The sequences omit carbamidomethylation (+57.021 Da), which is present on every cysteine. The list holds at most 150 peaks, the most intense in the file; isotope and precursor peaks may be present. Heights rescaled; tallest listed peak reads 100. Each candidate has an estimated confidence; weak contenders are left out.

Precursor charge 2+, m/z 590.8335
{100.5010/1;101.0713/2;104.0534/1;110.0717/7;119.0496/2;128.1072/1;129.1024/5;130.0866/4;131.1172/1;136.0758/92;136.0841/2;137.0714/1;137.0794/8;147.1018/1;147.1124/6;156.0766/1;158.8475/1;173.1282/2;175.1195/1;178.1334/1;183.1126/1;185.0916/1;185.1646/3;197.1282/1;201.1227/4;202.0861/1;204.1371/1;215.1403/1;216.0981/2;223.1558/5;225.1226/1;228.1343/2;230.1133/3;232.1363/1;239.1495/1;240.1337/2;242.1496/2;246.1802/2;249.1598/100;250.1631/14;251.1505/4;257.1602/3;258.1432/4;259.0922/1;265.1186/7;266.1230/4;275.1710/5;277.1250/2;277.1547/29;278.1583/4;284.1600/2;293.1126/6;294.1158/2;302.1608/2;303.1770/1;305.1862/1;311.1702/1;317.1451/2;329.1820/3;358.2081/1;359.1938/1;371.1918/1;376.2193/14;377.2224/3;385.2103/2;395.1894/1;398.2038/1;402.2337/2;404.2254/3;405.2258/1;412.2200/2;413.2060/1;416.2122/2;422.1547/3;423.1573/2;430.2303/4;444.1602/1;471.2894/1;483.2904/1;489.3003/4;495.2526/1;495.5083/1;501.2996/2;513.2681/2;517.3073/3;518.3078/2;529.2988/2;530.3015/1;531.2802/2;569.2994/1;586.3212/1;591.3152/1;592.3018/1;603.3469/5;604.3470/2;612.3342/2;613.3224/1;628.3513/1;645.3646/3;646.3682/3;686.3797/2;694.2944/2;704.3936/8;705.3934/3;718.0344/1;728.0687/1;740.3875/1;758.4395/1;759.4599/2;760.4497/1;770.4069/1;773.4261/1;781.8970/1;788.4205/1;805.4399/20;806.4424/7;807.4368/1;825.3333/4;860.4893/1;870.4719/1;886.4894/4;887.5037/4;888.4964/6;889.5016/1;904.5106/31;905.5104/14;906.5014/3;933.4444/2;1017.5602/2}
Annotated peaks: y1 (147.1124); y2 (275.1710); y4 (489.3003); y5 (603.3469); y6 (704.3936); y8 (904.5106); b2 (277.1547); b3 (376.2193); b7 (805.4399); b8 (906.5014); y1-H2O (129.1024); y1-NH3 (130.0866); y2-H2O (257.1602); y2-NH3 (258.1432); y3-NH3 (359.1938); y4-H2O (471.2894); y5-NH3 (586.3212); y6-H2O (686.3797); y8-H2O (886.4894); b3-H2O (358.2081); b7-NH3 (788.4205); a2 (249.1598); internal-VT-CO (173.1282); internal-VT-H2O (183.1126); internal-LT-H2O (197.1282); internal-VT (201.1227); internal-LT (215.1403); internal-TN (216.0981); internal-NL (228.1343); internal-TQ (230.1133); internal-TNL-H2O (311.1702); internal-TTN (317.1451); internal-TNL (329.1820); internal-VTTN (416.2122); internal-TTNL (430.2303); Q immonium (101.0713); Y immonium (136.0758); Y immonium isotope (137.0794); a2 isotope (250.1631); b2 isotope (278.1583); b3 isotope (377.2224); y5 isotope (604.3470); y6 isotope (705.3934); b7 isotope (806.4424); y8 isotope (905.5104)
Best match: YIVTTNLTQK
ID confidence: 99%
Chemical formula: C53H89N13O17
Monoisotopic mass: 1179.6499 Da
Error: +2.1 ppm
Explained intensity: 73%
Cleavages seen: 8 of 9
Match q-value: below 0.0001
Protein's organism: Chlamydomonas reinhardtii
Neutral mass: 1179.652 Da
Residues the ladder does not order: Y1-I2
Apparently also in the isolation window: YEELQITAGR [z=2] - y1 (175.1195); b2 (293.1126); y3 (303.1770); y4 (404.2254); b3 (422.1547); y5 (517.3073); y6 (645.3646)

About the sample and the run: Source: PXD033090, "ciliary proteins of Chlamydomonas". organism=Chlamydomonas reinhardtii. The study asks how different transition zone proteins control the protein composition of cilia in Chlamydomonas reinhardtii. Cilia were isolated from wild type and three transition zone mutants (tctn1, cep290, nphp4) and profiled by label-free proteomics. The sample: strain: 21gr (CC-1690, mt+); genotype: wild type; material: cilia. The digestion used trypsin. Mass spectrometer Q Exactive HF, fragmentation HCD.